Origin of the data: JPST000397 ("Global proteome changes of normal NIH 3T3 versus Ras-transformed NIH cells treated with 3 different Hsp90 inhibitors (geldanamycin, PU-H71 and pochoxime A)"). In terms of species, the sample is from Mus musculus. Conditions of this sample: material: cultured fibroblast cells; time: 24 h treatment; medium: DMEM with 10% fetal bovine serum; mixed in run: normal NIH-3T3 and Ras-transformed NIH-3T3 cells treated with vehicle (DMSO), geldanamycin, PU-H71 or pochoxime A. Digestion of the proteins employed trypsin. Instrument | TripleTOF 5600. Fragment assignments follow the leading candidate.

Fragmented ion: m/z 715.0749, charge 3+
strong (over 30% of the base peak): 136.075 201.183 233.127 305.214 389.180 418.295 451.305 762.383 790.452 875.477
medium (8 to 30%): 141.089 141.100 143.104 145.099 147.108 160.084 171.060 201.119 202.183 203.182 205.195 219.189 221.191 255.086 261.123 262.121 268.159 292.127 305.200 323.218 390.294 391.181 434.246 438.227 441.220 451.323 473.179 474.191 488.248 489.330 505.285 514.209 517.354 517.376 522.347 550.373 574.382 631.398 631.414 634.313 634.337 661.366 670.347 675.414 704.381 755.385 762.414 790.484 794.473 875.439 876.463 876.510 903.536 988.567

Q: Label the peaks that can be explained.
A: y1 +K(+304.21) (451.323), y2 +A (522.347), b2 +(+304.21)-EA (505.285), b3 +E (634.337), b4 +Q (762.383), b5 +I (875.477), b6 +L (988.567), Y immonium (136.075), tag ion (305.214)

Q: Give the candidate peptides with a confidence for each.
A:
1. (+304.21)-EAEQILATAVYQAK(+304.21)	99%

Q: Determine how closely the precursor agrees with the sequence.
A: Compared with the calculated m/z (715.0788), the error amounts to -5.5 ppm.

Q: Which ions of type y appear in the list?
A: y1 and y2.